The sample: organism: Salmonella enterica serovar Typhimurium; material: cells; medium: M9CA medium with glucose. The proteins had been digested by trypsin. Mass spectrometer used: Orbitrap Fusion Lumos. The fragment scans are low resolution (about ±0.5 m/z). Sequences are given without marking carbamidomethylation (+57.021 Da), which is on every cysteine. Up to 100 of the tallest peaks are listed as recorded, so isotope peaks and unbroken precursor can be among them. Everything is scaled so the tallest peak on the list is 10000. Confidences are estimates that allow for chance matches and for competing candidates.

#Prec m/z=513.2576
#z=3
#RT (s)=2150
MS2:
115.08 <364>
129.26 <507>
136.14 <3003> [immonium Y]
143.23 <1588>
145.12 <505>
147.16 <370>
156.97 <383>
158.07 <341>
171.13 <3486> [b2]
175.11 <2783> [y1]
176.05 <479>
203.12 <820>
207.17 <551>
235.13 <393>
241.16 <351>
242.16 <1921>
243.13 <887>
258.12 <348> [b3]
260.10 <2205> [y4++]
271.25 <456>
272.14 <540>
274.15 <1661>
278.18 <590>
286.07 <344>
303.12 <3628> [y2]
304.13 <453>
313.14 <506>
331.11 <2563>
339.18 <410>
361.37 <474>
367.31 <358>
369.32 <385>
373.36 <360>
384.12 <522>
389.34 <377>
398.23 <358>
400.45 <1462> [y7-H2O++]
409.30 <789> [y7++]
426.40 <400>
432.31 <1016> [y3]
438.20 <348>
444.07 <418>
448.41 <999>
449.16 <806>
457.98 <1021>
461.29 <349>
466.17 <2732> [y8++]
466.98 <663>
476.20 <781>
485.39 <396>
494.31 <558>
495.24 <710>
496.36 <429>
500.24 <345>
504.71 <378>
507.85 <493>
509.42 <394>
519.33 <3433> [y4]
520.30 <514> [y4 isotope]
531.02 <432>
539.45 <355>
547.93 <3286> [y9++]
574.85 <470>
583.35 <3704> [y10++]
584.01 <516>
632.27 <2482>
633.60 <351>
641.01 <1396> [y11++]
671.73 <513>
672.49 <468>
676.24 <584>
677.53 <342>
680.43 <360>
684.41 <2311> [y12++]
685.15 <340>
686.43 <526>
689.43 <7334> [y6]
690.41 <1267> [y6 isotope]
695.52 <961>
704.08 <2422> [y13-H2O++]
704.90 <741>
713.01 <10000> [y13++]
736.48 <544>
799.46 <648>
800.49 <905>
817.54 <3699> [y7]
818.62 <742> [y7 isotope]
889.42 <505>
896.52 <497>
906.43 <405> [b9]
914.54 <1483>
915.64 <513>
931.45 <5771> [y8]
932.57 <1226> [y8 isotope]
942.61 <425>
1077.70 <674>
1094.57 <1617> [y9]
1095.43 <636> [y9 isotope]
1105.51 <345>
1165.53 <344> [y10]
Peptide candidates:
- IGSDAYNQGLSEKR [0.99]
Elemental formula: C64H104N20O24; Mass error: -1.5 ppm; Intensity explained: 61%; Backbone bonds with an ion: 13 of 13; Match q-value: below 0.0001; Residues whose order the peaks leave open: none